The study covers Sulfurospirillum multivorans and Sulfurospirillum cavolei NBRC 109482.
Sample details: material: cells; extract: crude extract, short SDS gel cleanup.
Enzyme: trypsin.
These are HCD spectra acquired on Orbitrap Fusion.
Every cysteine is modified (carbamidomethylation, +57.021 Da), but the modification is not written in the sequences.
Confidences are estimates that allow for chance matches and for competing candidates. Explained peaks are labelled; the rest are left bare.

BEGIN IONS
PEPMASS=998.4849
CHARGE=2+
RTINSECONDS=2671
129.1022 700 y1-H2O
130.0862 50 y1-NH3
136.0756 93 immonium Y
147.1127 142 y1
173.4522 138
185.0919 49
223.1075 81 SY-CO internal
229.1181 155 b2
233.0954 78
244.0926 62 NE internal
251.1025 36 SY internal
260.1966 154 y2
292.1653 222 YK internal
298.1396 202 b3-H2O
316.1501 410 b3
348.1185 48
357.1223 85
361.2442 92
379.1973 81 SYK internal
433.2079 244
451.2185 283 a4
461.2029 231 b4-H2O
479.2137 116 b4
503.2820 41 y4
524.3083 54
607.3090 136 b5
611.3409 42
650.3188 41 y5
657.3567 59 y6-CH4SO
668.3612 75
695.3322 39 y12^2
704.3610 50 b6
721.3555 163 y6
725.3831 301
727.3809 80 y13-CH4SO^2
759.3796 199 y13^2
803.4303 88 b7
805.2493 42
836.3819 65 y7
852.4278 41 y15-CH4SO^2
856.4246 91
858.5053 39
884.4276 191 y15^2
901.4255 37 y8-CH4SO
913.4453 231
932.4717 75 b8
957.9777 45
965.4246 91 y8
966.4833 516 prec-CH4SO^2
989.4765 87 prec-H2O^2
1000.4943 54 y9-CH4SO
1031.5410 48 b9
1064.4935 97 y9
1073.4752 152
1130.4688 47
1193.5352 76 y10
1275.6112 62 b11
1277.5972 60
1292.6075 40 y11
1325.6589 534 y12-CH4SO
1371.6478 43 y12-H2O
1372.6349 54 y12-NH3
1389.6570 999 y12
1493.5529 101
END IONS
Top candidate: LDSYKPVEVEDAM[+15.9949]NELK [high]
Modified residues: oxidation on M13
Chemical formula: C86H138N20O32S
Error: +2.3 ppm
Matched intensity: 78%
Bonds covered: 14 of 16
Source protein: Ribosome hibernation promoting factor (SMUL_1089, A0AA86DZ36)
Stretches of unproven order: L1-D2, N14-E15